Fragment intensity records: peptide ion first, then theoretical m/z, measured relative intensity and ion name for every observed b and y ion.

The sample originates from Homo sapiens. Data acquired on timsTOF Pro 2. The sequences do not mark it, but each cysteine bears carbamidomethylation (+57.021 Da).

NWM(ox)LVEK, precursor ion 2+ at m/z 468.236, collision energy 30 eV
    [276.155,50] <y2>
    [375.224,28] <y3>
    [448.165,29] <b3>
    [488.308,53] <y4>
    [561.249,14] <b4>
    [635.343,100] <y5>
    [821.423,33] <y6>

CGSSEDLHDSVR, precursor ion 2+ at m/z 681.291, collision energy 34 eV
    [218.059,38] <b2>
    [305.091,60] <b3>
    [361.219,64] <y3>
    [392.123,44] <b4>
    [476.246,40] <y4>
    [521.166,12] <b5>
    [613.305,36] <y5>
    [636.193,68] <b6>
    [726.389,35] <y6>
    [841.416,100] <y7>
    [886.336,51] <b8>
    [970.459,12] <y8>
    [1057.491,13] <y9>
    [1144.523,26] <y10>
    [1187.463,15] <b11>

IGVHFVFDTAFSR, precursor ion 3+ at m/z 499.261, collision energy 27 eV
    [407.240,83] <b4>
    [409.219,92] <y3>
    [480.257,75] <y4>
    [581.304,83] <y5>
    [613.801,100] <y10 2+>
    [653.377,34] <b6>
    [691.846,78] <y12 2+>
    [696.331,66] <y6>
    [800.445,15] <b7>
    [843.400,42] <y7>
    [915.472,17] <b8>
    [1016.520,17] <b9>

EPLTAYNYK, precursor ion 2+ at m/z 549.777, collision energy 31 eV
    [310.176,41] <y2>
    [424.219,55] <y3>
    [587.282,78] <y4>
    [658.320,100] <y5>
    [759.367,78] <y6>
    [872.451,34] <y7>
    [969.504,20] <y8>

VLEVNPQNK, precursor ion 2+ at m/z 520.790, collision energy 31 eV
    [213.160,76] <b2>
    [261.156,31] <y2>
    [342.202,20] <b3>
    [389.214,36] <y3>
    [486.267,78] <y4>
    [600.310,100] <y5>
    [699.378,75] <y6>
    [828.421,97] <y7>
    [941.505,10] <y8>

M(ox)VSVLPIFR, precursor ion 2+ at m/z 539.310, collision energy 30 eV
    [247.111,53] <b2>
    [322.187,6] <y2>
    [334.143,23] <b3>
    [433.212,16] <b4>
    [435.271,28] <y3>
    [532.324,70] <y4>
    [546.296,28] <b5>
    [645.408,49] <y5>
    [744.477,30] <y6>
    [831.509,100] <y7>
    [930.577,12] <y8>

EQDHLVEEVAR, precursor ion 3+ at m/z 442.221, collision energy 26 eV
    [246.156,71] <y2>
    [345.224,78] <y3>
    [426.198,31] <b7 2+>
    [474.267,75] <y4>
    [476.764,55] <y8 2+>
    [510.194,39] <b4>
    [534.278,45] <y9 2+>
    [603.310,85] <y5>
    [623.278,20] <b5>
    [702.378,100] <y6>
    [722.347,10] <b6>
    [815.462,41] <y7>
    [980.432,10] <b8>
    [1067.548,34] <y9>

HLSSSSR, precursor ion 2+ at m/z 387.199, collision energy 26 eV
    [338.182,36] <b3>
    [349.183,8] <y3>
    [425.214,45] <b4>
    [436.215,29] <y4>
    [523.247,100] <y5>
    [599.278,40] <b6>
    [636.331,65] <y6>

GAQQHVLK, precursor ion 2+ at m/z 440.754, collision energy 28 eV
    [257.124,61] <b3>
    [260.197,73] <y2>
    [359.265,100] <y3>
    [385.183,41] <b4>
    [496.324,34] <y4>
    [522.242,65] <b5>
    [621.310,58] <b6>
    [624.383,35] <y5>
    [734.394,41] <b7>
    [752.441,62] <y6>

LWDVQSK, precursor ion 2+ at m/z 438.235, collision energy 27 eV
    [234.145,11] <y2>
    [300.171,6] <b2>
    [362.203,26] <y3>
    [415.198,11] <b3>
    [461.272,28] <y4>
    [514.266,13] <b4>
    [576.299,100] <y5>
    [762.378,46] <y6>

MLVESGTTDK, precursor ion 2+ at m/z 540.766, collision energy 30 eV
    [245.132,64] <b2>
    [262.140,29] <y2>
    [344.200,13] <b3>
    [363.187,31] <y3>
    [464.235,7] <y4>
    [473.243,13] <b4>
    [521.257,42] <y5>
    [608.289,100] <y6>
    [737.331,62] <y7>
    [819.392,15] <b8>
    [836.400,66] <y8>
    [949.484,31] <y9>

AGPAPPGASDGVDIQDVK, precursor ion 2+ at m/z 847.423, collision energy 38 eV
    [226.119,17] <b3>
    [246.181,24] <y2>
    [297.156,100] <b4>
    [361.208,68] <y3>
    [394.208,92] <b5>
    [489.267,70] <y4>
    [491.261,16] <b6>
    [602.351,19] <y5>
    [619.320,16] <b8>
    [717.378,51] <y6>
    [821.379,17] <b10>
    [873.468,38] <y8>
    [977.469,36] <b12>
    [1092.496,79] <b13>
    [1203.585,16] <y12>
    [1300.638,41] <y13>
    [1397.691,16] <y14>

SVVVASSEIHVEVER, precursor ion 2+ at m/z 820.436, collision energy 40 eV
    [286.176,34] <b3>
    [304.162,49] <y2>
    [385.245,21] <b4>
    [403.230,66] <y3>
    [456.282,32] <b5>
    [532.273,85] <y4>
    [543.314,66] <b6>
    [631.341,58] <y5>
    [768.400,30] <y6>
    [881.484,100] <y7>
    [1009.531,39] <b10>
    [1010.527,17] <y8>
    [1097.559,34] <y9>
    [1184.591,17] <y10>
    [1255.628,61] <y11>